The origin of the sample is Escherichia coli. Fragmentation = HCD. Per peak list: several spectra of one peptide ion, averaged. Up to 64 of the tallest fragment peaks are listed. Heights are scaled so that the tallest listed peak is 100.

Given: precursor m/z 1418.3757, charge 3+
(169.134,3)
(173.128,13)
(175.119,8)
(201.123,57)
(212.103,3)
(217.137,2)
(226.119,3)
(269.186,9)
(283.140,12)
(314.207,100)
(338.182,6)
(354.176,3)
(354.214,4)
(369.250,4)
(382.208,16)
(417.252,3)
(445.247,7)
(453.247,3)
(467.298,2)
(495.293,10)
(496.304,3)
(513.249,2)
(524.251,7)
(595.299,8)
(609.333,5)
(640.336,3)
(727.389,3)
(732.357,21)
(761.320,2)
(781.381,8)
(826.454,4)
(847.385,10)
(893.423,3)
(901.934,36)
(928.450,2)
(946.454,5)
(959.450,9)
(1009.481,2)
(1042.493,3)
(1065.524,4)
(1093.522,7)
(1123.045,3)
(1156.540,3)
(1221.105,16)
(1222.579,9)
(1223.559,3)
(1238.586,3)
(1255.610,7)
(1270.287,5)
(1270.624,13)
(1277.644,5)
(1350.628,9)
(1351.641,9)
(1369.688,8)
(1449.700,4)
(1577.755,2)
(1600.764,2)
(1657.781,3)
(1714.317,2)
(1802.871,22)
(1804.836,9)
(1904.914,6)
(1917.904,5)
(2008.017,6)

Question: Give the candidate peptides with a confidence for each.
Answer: SLLMPGGAVINGDFNNVLPVDLVDPQQVQEFVDHAWYR (99%)

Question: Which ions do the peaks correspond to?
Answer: a2+ = 173.128 | y1+ = 175.119 | b2+ = 201.123 | internal PGG = 212.103 | internal PQ = 226.119 | internal PGGA = 283.140 | b3+ = 314.207 | y2+ = 338.182 | internal PQQ = 354.176 | internal PGGAV = 382.208 | a4+ = 417.252 | b4+ = 445.247 | internal PQQV = 453.247 | internal PGGAVI = 495.293 | internal PGGAVI isotope = 496.304 | y3+ = 524.251 | y4+ = 595.299 | b8+ = 727.389 | y5+ = 732.357 | b9+ = 826.454 | y6+ = 847.385 | y14-NH3++ = 893.423 | y14++ = 901.934 | y7-H2O+ = 928.450 | y7+ = 946.454 | y15++ = 959.450 | y17++ = 1065.524 | y8+ = 1093.522 | y18++ = 1123.045 | y20++ = 1221.105 | y9+ = 1222.579 | y21++ = 1277.644 | y10+ = 1350.628 | y10+ isotope = 1351.641 | y11+ = 1449.700 | y12+ = 1577.755 | b16+ = 1600.764 | y28++ = 1657.781 | y29++ = 1714.317 | y14+ = 1802.871 | y34++ = 1904.914 | y15+ = 1917.904